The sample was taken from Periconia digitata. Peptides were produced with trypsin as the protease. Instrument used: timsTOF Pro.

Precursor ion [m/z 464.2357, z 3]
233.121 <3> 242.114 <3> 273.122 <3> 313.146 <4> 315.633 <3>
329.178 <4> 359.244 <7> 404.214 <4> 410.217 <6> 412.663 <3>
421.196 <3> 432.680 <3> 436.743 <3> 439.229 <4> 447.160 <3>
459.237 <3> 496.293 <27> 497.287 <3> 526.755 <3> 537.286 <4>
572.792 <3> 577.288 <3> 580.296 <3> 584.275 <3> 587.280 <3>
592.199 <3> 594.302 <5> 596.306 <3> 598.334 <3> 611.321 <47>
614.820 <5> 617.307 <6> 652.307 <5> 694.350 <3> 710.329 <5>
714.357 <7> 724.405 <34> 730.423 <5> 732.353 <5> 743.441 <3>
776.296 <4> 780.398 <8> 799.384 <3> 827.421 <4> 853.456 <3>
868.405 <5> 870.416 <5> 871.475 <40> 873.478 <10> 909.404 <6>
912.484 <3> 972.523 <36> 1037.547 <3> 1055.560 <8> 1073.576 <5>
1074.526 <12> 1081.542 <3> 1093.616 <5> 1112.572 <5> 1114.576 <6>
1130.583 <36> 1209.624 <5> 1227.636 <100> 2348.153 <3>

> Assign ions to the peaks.
- y3 +ALR, 359.244
- y4 +H, 496.293
- y5 +D, 611.321
- y6 +I, 724.405
- y7 +F, 871.475
- y8 +T, 972.523
- y9 +T, 1073.576
- y9++, 537.286
- y10 +G, 1130.583
- y11 +P, 1227.636
- b7, 780.398
- y5-NH3, 594.302
- y7-H2O, 853.456
- y9-H2O, 1055.560
- y10-H2O, 1112.572
- y11-H2O, 1209.624

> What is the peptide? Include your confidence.
YPGTTFIDHALR
Conf.: very strong, 99%

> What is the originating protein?
ATP citrate synthase (PDIGIT_LOCUS504, A0A9W4XD58), residues 244 to 255.

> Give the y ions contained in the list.
y3, y4, y5, y6, y7, y8, y9, y10 and y11.

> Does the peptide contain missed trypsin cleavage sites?
No.